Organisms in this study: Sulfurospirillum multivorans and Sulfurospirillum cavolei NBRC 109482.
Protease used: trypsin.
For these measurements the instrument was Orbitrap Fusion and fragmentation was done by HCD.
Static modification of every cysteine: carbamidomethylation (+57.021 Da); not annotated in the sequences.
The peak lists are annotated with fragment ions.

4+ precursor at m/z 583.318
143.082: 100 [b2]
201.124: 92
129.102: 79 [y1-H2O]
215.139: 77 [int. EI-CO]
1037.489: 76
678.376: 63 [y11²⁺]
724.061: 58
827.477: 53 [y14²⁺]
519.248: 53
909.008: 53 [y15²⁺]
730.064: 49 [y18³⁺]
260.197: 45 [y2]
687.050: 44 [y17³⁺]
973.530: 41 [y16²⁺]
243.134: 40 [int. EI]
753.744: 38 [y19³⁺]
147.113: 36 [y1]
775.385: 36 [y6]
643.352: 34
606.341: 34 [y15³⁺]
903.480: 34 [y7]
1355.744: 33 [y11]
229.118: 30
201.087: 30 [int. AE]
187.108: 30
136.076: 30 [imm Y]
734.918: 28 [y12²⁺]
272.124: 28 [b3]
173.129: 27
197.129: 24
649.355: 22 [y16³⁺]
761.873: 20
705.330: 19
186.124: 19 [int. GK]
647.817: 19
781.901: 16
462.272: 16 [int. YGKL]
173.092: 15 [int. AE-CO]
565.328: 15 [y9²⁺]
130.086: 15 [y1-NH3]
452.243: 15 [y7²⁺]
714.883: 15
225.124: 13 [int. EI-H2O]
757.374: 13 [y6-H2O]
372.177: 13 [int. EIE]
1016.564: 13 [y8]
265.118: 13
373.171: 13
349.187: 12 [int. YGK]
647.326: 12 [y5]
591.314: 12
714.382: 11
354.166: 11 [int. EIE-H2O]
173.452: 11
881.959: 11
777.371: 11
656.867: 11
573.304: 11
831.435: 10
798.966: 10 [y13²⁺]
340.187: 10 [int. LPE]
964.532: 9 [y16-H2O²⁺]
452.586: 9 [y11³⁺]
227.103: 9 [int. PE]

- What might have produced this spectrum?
  AAEIEYGKLPELLKQEEELK (confident)

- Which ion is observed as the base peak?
  The peak at m/z 143.082 belongs to b2, i.e. the first 2 residues (AA), charge 1+.

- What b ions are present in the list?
  b2 and b3.

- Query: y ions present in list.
  y1, y2, y5, y6, y7, y8, y9, y11, y12, y13, y14, y15, y16, y17, y18 and y19.